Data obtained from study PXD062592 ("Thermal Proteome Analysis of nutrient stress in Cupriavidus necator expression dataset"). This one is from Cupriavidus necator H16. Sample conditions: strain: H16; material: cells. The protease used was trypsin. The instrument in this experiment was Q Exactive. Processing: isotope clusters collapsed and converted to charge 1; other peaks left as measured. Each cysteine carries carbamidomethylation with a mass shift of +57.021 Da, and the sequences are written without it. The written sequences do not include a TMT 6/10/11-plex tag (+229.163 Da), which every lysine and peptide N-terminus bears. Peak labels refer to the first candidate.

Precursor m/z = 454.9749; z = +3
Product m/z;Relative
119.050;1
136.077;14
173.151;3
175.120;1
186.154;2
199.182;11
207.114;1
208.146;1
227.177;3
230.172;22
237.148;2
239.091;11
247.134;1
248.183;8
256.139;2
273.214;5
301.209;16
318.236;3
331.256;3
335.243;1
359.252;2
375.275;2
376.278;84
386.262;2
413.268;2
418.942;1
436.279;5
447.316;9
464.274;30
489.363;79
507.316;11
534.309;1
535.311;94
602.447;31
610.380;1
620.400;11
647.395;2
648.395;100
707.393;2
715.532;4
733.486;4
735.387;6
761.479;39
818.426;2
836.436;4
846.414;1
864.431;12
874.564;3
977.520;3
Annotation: y(1) (376.278) | y(2) (489.363) | y(3) (602.447) | y(4) (715.532) | b(1) (301.209) | b(2) (464.274) | b(3) (535.311) | b(4) (648.395) | b(5) (761.479) | b(6) (874.564) | y(1)-NH3 (359.252) | a(1) (273.214) | a(2) (436.279) | a(3) (507.316) | a(4) (620.400) | a(5) (733.486) | internal LL-CO (199.182) | internal LL (227.177) | immonium Y (136.077) | intact tag (230.172)
Rank 1: AYALLLLK, confident
Modified residues: only the fixed ones
Calculated monoisotopic mass: 1361.9052 Da
Backbone bonds with an ion: 7 of 7
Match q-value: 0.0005
Source protein: Malate synthase (aceB, Q0K9K7)
Position in protein: 307-314
Order not shown by the fragments: none